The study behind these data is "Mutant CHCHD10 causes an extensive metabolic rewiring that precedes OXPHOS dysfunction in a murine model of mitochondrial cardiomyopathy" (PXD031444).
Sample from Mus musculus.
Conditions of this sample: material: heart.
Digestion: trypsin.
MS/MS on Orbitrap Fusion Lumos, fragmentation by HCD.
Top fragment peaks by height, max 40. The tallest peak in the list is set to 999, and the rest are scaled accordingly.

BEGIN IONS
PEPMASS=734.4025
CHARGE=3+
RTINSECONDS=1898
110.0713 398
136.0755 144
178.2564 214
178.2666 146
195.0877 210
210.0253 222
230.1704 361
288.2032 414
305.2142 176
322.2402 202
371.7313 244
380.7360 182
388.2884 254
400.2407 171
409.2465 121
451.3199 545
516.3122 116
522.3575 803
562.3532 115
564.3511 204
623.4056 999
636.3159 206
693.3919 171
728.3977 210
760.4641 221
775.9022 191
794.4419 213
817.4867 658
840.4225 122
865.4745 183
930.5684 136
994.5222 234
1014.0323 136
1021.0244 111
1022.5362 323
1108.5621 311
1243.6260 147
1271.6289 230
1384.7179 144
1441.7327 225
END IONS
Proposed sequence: MK(+304.21)ETAENYLGHTAK(+304.21)
Confidence: 0.99
Next best: -
Mods: a TMTpro tag on K2 and a TMTpro tag on K14
Molecular formula: C84[13C]14H159N21[15N]4O29S
Mass error: +2.2 ppm
Backbone bonds with an ion: 12 of 13
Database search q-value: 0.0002
Protein match: Stress-70 protein, mitochondrial (Hspa9, P38647)
Organism: Mus musculus
Observed mass: 2200.186 Da
Assignments:
110.0713	imm H
136.0755	imm Y
195.0877	internal GH
305.2142	whole tag
371.7313	y4-H2O++
380.7360	y4++
400.2407	y5-H2O++
409.2465	y5++
451.3199	y1+
522.3575	y2+
562.3532	internal K(+304.21)E
564.3511	b2+
623.4056	y3+
636.3159	b8++
693.3919	b3+
728.3977	precursor-H2O+++
760.4641	y4+
794.4419	b4+
817.4867	y5+
840.4225	b12++
865.4745	b5+
930.5684	y6+
994.5222	b6+
1108.5621	b7+
1243.6260	a8+
1271.6289	b8+
1384.7179	b9+
1441.7327	b10+